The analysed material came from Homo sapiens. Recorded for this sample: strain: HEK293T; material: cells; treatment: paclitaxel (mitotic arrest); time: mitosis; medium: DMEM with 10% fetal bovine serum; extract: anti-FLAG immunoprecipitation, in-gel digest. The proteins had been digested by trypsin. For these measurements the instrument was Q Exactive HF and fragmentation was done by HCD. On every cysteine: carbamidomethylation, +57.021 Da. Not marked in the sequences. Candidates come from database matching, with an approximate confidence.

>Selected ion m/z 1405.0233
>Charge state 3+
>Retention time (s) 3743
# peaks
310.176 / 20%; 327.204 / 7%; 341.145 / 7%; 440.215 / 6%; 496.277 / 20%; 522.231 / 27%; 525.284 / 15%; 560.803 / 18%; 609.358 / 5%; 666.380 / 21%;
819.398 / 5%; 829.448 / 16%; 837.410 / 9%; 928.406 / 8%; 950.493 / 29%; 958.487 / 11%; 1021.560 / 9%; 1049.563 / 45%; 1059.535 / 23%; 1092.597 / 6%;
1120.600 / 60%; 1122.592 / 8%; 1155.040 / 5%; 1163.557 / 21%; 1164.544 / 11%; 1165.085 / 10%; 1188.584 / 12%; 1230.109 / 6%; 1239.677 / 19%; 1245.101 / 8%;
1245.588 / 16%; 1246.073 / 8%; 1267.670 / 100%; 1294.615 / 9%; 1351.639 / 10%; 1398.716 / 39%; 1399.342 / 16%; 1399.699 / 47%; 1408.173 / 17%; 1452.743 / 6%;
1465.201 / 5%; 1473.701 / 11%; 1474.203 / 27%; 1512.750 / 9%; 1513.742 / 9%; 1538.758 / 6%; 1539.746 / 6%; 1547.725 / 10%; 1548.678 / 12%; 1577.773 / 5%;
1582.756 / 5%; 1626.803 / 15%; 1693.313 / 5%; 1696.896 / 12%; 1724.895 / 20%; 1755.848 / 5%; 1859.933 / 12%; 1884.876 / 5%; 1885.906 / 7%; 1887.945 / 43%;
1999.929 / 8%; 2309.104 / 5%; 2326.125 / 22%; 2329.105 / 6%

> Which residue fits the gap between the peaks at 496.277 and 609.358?
The peaks are 113.081 apart, matching leucine or isoleucine (L/I) with residue mass 113.084.

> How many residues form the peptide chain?
Residues: 37.

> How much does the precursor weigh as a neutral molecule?
4212.048 Da, the result of (m/z minus 1.00728) times 3.

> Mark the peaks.
y2: 310.176
y4: 496.277
y5: 609.358
y6: 666.380
y7: 829.448
y8: 958.487
y9: 1059.535
y10: 1188.584
y12: 1398.716
y13: 1512.750
y14: 1626.803
y15: 1755.848
y16: 1884.876
y17: 1999.929
y20: 2326.125
y20 2+: 1163.557
y21 2+: 1245.101
y22 2+: 1294.615
y26 2+: 1473.701
y28 2+: 1582.756
b4: 522.231
b7: 837.410
b8: 950.493
b9: 1049.563
b9 2+: 525.284
b10: 1120.600
b10 2+: 560.803
b11: 1267.670
b16: 1724.895
b17: 1887.945
b21 2+: 1165.085
b25 2+: 1408.173
b28 2+: 1577.773
y20-NH3: 2309.104
y20-NH3 2+: 1155.040
y26-NH3 2+: 1465.201
b7-H2O: 819.398
a11: 1239.677
a16: 1696.896
p-NH3 3+: 1399.342
internal PTK: 327.204
y26 2+ M+1: 1474.203
y13 M+1: 1513.742

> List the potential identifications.
RYSDLTTLVAFPSSSVYPTKDEENNPLETEYGLSVYK
Posterior probability: 0.99

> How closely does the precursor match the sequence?
The calculated m/z equals 1405.0215; accordingly, the error equals +1.3 ppm.

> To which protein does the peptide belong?
DNA replication licensing factor MCM3 (MCM3, P25205), residues 158 to 194.

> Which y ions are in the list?
y2, y4, y5, y6, y7, y8, y9, y10, y12, y13, y14, y15, y16, y17, y20, y21, y22, y26 and y28.

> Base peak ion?
m/z 1267.670 is assigned as b11, that is, the first 11 residues (RYSDLTTLVAF), charge 1+.